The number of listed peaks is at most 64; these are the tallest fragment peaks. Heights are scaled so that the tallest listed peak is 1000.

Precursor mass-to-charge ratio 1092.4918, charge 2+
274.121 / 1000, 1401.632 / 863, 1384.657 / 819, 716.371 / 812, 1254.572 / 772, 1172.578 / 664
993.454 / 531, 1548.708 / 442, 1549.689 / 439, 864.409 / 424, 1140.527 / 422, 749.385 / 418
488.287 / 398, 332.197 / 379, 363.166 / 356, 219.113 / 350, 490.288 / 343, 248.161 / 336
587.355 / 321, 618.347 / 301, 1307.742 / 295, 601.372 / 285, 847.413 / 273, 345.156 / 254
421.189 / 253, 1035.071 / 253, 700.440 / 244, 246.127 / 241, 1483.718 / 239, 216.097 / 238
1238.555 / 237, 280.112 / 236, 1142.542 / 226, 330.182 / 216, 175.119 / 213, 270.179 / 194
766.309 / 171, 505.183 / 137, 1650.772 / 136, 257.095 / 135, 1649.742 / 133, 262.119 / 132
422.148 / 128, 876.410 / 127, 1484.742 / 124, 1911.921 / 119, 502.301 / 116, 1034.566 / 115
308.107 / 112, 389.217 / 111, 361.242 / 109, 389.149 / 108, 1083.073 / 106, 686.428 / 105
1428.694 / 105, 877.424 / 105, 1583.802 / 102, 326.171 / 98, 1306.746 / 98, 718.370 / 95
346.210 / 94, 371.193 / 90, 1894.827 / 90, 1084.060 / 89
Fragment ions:
* 248.161 = y2 +TK
* 361.242 = y3 +I
* 490.288 = y4 +E
* 618.347 = y5 +Q
* 749.385 = y6 +M
* 864.409 = y7 +D
* 993.454 = y8 +E
* 1140.527 = y9 +F
* 1254.572 = y10 +N
* 1401.632 = y11 +F
* 1548.708 = y12 +F
* 1649.742 = y13 +T
* 274.121 = b2 +LC[+57.0215]
* 421.189 = b3 +F
* 766.309 = b6-NH3
* 246.127 = a2
* 345.156 = internal-FNT-H2O
* 363.166 = internal-FNT
* 371.193 = internal-QEI
* 389.149 = internal-MQE
* 422.148 = internal-C[+57.0215]FN
Candidate: LC[+57.0215]FNTFFNFEDMQEITK
Posterior probability: 0.99
Modified residues: carbamidomethylation on C2
Formula: C99H142N22O30S2
Precursor error: -0.6 ppm
Bonds covered: 14 of 16
Protein match: Protein NDRG4 (Ndrg4, Q8BTG7)
Precursor neutral mass: 2182.969 Da
Looks chimeric with: AFLVGIVVPDPEVMPSWAQK (2+), giving b2 219.113, b3 332.197, y3 346.210, b5 488.287, b6 601.372, b7 700.440, y6 716.371, y7 847.413, y10 1172.578, y12 1384.657, y13 1483.718

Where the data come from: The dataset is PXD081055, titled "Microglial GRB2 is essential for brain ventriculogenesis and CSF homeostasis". Material from Mus musculus was analysed. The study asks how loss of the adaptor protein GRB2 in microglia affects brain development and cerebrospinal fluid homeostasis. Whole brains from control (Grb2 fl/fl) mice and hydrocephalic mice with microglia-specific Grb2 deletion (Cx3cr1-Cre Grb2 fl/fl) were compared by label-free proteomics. Protease for the digest: trypsin. Recorded with HCD fragmentation (instrument: Q Exactive Plus).